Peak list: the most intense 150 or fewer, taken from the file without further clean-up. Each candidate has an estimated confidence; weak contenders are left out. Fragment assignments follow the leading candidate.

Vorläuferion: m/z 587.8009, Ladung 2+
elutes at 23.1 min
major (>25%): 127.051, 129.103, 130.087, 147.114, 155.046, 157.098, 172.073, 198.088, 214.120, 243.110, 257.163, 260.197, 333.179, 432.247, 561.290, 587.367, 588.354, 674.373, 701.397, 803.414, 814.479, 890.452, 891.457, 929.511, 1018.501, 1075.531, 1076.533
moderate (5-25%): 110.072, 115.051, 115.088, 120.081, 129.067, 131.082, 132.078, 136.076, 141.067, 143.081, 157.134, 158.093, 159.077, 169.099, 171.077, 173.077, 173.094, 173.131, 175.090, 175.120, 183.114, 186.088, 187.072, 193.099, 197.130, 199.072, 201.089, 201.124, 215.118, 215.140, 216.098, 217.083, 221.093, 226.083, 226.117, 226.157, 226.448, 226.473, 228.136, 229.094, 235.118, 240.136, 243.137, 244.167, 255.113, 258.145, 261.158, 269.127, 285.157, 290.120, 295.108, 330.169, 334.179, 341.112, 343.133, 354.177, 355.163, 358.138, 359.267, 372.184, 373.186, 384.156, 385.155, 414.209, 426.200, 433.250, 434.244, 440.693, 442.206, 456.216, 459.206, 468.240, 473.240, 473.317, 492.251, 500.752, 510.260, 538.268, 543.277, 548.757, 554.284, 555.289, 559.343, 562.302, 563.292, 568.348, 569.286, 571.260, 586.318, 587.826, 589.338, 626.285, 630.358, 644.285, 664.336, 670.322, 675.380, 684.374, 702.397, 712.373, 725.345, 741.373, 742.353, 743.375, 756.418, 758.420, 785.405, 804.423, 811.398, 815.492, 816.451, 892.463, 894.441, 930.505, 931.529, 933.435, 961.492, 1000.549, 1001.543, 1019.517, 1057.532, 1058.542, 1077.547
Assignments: 147.11: y1 +K; 333.18: y3 +GE; 432.25: y4 +V; 561.29: y5 +E; 674.37: y6 +L; 803.41: y7 +E; 890.45: y8 +S; 961.49: y9 +A; 1018.50: y10 +G; 1075.53: y11 +G; 538.27: y11^2; 157.10: b2 +VG; 214.12: b3 +G; 285.16: b4 +A; 130.09: y1-NH3; 258.15: y2-H2O; 543.28: y5-H2O; 785.41: y7-H2O; 500.75: y10-H2O^2; 354.18: b5-H2O; 725.35: b8-H2O; 129.10: a2; 257.16: a4; 115.05: int. GG; 129.07: int. GA; 131.08: int. AS-CO; 141.07: int. AS-H2O; 159.08: int. AS; 186.09: int. GGA; 187.07: int. GE; 198.09: int. GAS-H2O; 199.07: int. SE-H2O; 215.14: int. EL-CO; 216.10: int. GAS; 217.08: int. SE; 243.14: int. EL; 330.17: int. SEL; 334.18: y3+i; 433.25: y4+i; 675.38: y6+i; 804.42: y7+i; 891.46: y8+i; 892.46: y8+2i; 1076.53: y11+i
Peptide call: VGGASELEVGEK (50%) / VGGASEIEVGEK (50%)
The sequence fits with Ile and with Leu.
Precursor neutral mass: 1173.587 Da
Another precursor seems to contribute: GNADINNNVLK (2+, m/z 586.31): 172.07: b2; 243.11: b3; 260.20: y2; 358.14: b4; 359.27: y3; 701.40: y6; 814.48: y7; 929.51: y8; 1000.55: y9

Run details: The proteins had been digested by trypsin. Fragmentation method: HCD.